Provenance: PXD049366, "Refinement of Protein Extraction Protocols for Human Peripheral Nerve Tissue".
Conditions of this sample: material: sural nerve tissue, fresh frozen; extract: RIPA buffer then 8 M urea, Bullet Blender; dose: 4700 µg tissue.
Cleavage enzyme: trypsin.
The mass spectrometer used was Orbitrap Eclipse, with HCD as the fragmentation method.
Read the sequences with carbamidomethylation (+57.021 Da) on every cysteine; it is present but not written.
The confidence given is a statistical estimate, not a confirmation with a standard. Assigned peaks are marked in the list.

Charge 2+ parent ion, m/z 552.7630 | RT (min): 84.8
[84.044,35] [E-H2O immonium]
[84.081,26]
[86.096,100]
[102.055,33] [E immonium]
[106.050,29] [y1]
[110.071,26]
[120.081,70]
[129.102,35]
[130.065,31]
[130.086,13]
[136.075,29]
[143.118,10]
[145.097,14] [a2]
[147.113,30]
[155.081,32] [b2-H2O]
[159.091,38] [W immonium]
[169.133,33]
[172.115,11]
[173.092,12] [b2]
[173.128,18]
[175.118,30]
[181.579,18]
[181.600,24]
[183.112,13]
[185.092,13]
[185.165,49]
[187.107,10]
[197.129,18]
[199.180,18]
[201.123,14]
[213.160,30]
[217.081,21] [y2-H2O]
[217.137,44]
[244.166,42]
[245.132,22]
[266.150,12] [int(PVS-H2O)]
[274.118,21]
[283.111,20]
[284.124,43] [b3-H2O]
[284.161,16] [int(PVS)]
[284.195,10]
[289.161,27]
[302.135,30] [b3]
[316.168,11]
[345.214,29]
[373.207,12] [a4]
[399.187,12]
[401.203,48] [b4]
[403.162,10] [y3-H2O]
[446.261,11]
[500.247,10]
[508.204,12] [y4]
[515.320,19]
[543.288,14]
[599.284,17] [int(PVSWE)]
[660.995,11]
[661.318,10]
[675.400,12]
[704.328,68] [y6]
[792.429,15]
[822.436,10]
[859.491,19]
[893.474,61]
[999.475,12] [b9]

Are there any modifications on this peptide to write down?
No, nothing to report.

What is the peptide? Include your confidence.
ATEVPVSWES (secure)

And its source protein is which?
Gelsolin (GSN, P06396), residues 200 to 209; number of other genes with the same peptide: 1.

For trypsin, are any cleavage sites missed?
No missed cleavages.

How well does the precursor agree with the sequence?
Compared with the calculated m/z (552.7640), the error amounts to -1.9 ppm.

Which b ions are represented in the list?
b2, b3, b4 and b9.